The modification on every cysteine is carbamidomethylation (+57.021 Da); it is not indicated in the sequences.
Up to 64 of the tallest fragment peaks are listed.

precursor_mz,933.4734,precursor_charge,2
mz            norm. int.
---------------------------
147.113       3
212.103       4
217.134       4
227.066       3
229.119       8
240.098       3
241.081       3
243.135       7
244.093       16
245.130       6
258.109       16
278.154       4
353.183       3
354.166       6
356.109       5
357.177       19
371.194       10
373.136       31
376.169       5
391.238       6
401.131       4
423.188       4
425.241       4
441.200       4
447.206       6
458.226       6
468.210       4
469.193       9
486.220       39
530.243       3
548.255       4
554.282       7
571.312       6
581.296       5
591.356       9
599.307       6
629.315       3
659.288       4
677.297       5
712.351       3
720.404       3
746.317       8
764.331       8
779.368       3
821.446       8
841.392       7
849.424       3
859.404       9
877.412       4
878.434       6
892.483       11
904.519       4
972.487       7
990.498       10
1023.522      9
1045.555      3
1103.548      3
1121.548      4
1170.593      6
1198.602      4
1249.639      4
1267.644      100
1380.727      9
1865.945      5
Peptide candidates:
1) IDQELPFMATESILMK - 0.99
Chemical formula: C83H136N18O26S2
Calculated mass: 1864.9315 Da
Precursor error: +0.4 ppm
Backbone bonds with an ion: 13 of 15
Species: Sordaria macrospora
Stretches of unproven order: I1-D2, S12-I13
Peak labels: 147.113 y1; 217.134 internal-PF-CO; 229.119 b2; 240.098 internal-QE-H2O; 243.135 internal-EL; 244.093 internal-DQ; 245.130 internal-PF; 258.109 internal-QE; 278.154 y2; 353.183 internal-QEL-H2O; 357.177 b3; 371.194 internal-QEL; 373.136 internal-DQE; 376.169 internal-PFM; 391.238 y3; 447.206 internal-PFMA; 458.226 a4; 468.210 b4-H2O; 469.193 b4-NH3; 486.220 b4; 548.255 internal-PFMAT; 571.312 a5; 581.296 b5-H2O; 591.356 y5; 599.307 b5; 677.297 internal-PFMATE; 720.404 y6; 821.446 y7; 892.483 y8; 1023.522 y9; 1170.593 y10; 1249.639 y11-H2O; 1267.644 y11; 1380.727 y12; 1865.945 precursor

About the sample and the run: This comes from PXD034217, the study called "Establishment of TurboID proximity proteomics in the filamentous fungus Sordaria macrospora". The material is from Sordaria macrospora. Sample conditions: material: mycelium; medium: Sordaria Westergaard's medium with 50 nM biotin and 40 mg/L arginine; time: 4 days growth; treatment: biotin boost 10 µM, 30 min; extract: biotin affinity purification (Strep-Tactin). The digest was prepared with trypsin. Instrument = Q Exactive HF. Charge deconvolution was applied to those fragments whose charge was readable.